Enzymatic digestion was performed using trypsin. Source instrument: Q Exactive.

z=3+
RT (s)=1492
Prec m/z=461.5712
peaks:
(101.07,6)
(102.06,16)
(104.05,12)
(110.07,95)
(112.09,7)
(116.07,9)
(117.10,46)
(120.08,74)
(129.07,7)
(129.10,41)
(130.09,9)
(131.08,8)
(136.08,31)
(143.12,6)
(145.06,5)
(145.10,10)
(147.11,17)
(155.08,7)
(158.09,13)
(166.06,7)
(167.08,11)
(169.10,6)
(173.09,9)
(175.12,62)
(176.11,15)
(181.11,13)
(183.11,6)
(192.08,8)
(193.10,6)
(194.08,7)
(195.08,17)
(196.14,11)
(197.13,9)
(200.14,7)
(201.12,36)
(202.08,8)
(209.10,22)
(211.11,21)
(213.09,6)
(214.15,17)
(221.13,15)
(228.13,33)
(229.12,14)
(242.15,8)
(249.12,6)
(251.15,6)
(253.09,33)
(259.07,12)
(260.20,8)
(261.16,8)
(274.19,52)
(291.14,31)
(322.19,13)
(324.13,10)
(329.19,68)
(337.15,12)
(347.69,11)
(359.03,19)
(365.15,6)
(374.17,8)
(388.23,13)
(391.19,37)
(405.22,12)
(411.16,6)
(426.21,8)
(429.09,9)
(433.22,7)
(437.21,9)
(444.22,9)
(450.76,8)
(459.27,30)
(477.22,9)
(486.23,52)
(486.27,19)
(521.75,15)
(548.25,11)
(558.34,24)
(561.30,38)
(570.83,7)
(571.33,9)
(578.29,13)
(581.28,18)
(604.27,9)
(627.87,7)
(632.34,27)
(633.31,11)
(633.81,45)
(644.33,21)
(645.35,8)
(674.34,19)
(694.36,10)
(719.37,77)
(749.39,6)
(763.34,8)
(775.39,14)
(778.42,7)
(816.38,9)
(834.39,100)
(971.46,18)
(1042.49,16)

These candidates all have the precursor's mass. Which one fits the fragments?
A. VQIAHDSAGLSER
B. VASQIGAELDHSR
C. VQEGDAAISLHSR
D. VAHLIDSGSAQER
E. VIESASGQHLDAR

(A)
b and y ions with a match: 12 for A, 1 for B, 3 for C, 1 for D and 2 for E.

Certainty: 99%
Peak labels: 175.12 y1, 391.19 y3, 561.30 y5, 632.34 y6, 719.37 y7, 834.39 y8, 971.46 y9, 486.23 y9^2+, 1042.49 y10, 521.75 y10^2+, 578.29 y11^2+, 228.13 b2, 158.09 y1-17, 374.17 y3-17, 486.27 y4-18, 816.38 y8-18, 477.22 y9-18^2+, 633.31 y12-18^2+, 633.81 y12-17^2+, 211.11 b2-17, 200.14 a2, 242.15 internal-AGL, 322.19 internal-IAH, 324.13 internal-AHD, 411.16 internal-AHDS, 437.21 internal-IAHD, 101.07 imm Q, 102.06 imm E, 110.07 imm H, 112.09 imm R-17
Likely co-fragmented peptide: DIIHDPGR (2+), giving 229.12 b2, 329.19 y3, 444.22 y4, 581.28 y5, 694.36 y6